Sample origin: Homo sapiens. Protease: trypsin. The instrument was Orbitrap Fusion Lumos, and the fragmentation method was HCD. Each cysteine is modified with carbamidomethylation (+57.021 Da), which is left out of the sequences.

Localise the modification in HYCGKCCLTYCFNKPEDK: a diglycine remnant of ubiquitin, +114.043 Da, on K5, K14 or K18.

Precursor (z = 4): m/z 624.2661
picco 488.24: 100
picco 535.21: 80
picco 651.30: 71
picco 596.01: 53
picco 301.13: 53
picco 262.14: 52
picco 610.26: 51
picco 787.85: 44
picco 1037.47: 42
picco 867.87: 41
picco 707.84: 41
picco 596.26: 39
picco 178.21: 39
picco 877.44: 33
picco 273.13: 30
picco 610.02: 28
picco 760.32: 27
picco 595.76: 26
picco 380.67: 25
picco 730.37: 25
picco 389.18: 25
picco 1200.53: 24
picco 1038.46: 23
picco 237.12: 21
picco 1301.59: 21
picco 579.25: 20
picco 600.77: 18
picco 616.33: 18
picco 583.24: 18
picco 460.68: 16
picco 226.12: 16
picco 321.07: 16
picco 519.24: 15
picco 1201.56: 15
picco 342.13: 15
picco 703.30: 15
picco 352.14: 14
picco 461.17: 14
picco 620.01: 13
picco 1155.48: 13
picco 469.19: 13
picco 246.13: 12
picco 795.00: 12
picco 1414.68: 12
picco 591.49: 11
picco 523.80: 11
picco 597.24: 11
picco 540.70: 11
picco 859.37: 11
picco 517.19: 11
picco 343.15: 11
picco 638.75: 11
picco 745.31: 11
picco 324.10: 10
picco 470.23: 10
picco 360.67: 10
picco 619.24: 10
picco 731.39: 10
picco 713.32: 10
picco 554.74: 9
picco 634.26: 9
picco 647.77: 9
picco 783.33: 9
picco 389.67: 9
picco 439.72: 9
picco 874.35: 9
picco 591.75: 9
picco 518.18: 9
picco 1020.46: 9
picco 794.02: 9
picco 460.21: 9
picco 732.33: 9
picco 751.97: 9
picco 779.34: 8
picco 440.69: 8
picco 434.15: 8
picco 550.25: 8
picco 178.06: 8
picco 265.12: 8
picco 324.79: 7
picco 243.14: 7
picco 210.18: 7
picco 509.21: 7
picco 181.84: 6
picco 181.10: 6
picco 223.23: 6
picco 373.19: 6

K5 accounts for y10^2 at 651.30, y12^2 at 787.85 and y8 at 1037.47, which K14 cannot do. For y2 at 262.14, y4 at 488.24 and y10^2 at 651.30, K5 gives a match and placement on K18 gives none. The modified site is K5, giving HYCGK(gg)CCLTYCFNKPEDK.

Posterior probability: 0.99
Annotation: 262.14 [y2 +DK], 488.24 [y4 +PE], 616.33 [y5 +K], 730.37 [y6 +N], 877.44 [y7 +F], 1037.47 [y8 +C], 519.24 [y8^2], 1200.53 [y9 +Y], 600.77 [y9^2], 1301.59 [y10 +T], 651.30 [y10^2], 1414.68 [y11 +L], 707.84 [y11^2], 787.85 [y12^2 +C], 867.87 [y13^2 +C], 301.13 [b2 +HY], 461.17 [b3 +C], 518.18 [b4 +G], 760.32 [b5 +K(gg)], 380.67 [b5^2], 460.68 [b6^2 +C], 540.70 [b7^2 +C], 597.24 [b8^2 +L], 647.77 [b9^2 +T], 783.33 [b17^3], 470.23 [y4-18], 1020.46 [y8-17], 779.34 [y12-17^2], 859.37 [y13-17^2], 638.75 [b9-18^2], 273.13 [a2], 732.33 [a5], 620.01 [precursor-17^4], 237.12 [int(TY-28)], 243.14 [int(NK)], 265.12 [int(TY)], 321.07 [int(CC)], 324.10 [int(YC)], 342.13 [int(PED)], 434.15 [int(CCL)], 550.25 [int(CFNK)]